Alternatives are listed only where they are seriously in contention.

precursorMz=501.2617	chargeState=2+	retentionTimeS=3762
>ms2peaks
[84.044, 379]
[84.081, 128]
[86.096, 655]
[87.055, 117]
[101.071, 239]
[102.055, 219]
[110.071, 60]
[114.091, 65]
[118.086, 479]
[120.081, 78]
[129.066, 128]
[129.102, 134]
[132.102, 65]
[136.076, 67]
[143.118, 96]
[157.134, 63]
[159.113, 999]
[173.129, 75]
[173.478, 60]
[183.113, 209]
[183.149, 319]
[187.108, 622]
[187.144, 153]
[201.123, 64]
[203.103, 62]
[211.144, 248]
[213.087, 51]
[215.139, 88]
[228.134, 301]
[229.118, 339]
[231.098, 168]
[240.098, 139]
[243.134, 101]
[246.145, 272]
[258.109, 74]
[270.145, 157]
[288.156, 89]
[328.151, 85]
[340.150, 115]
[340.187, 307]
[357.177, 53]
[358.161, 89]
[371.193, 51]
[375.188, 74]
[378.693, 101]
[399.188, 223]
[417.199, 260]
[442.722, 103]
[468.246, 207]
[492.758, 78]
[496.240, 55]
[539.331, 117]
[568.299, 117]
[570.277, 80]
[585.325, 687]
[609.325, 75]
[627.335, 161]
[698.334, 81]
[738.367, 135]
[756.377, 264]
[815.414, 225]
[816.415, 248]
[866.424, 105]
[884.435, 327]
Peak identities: 118.086 y1, 246.145 y2, 375.188 y3, 585.325 y5, 815.414 y7, 187.108 b2, 288.156 b3, 417.199 b4, 627.335 b6, 756.377 b7, 884.435 b8, 228.134 y2-H2O, 229.118 y2-NH3, 357.177 y3-H2O, 358.161 y3-NH3, 568.299 y5-NH3, 270.145 b3-H2O, 399.188 b4-H2O, 496.240 b5-H2O, 609.325 b6-H2O, 738.367 b7-H2O, 866.424 b8-H2O, 159.113 a2, 173.129 int VT-CO, 183.113 int VT-H2O, 183.149 int PL-CO, 201.123 int VT, 203.103 int TE-CO, 211.144 int PL, 213.087 int TE-H2O, 215.139 int LE-CO, 231.098 int TE, 240.098 int EQ-H2O, 243.134 int LE, 258.109 int EQ, 328.151 int TEP, 340.187 int EPL, 371.193 int LEQ, 468.246 int PLEQ, 84.044 E-H2O immonium, 86.096 L/I immonium, 101.071 Q immonium, 102.055 E immonium
ID: SVTEPLEQV - almost certain
Modifications: none
Theoretical neutral mass: 1000.5077 Da
Precursor mass error: +1.2 ppm
Share of listed intensity explained: 82%
Order not fixed by the main ion series: S1-V2, P5-L6

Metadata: The sample was obtained from Homo sapiens. The sample: run type: fraction series; strain: SK-N-MC expressing HLA-A*02:01; material: cells; health: Ewing sarcoma; treatment: interferon gamma; dose: 100 IU/mL; time: 24 h; extract: HLA class I peptides (bb7.2 immunoprecipitation); fraction: 7. The peptides were measured without protease digestion. Instrument: Orbitrap Fusion; fragmentation: HCD.